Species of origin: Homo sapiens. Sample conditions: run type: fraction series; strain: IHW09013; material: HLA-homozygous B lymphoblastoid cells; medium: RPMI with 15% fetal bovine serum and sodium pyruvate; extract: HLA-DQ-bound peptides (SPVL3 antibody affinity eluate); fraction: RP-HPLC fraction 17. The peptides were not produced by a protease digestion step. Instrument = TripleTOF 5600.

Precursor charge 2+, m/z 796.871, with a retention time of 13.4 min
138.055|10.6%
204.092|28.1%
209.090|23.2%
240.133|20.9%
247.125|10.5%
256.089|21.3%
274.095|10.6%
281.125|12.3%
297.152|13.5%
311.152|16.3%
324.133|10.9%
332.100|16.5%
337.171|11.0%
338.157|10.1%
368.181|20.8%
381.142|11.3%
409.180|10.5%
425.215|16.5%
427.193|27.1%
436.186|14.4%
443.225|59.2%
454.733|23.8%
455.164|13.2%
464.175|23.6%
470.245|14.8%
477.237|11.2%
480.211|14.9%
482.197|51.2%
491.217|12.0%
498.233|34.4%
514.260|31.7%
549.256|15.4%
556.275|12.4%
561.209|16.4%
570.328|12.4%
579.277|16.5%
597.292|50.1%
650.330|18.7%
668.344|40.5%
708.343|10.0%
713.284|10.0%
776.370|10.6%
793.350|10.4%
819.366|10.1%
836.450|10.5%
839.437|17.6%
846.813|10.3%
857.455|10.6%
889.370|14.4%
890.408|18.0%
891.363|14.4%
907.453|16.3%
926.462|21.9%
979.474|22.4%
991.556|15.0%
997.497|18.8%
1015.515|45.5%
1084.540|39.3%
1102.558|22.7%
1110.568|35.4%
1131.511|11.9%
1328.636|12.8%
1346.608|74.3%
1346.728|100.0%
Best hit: LPTASAGASTSASEDID 90%
Elemental formula: C64H105N17O30
Theoretical neutral mass: 1591.7213 Da
Bonds covered: 5 of 16
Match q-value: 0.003
Taxon: Homo sapiens
Annotation:
247.125,y2
470.245,b5
491.217,y4
819.366,y8-18
839.437,b10-18
857.455,b10
926.462,b11-18
997.497,b12-18
1015.515,b12
1084.540,b13-18
1102.558,b13
1328.636,b15-18
1346.608,b15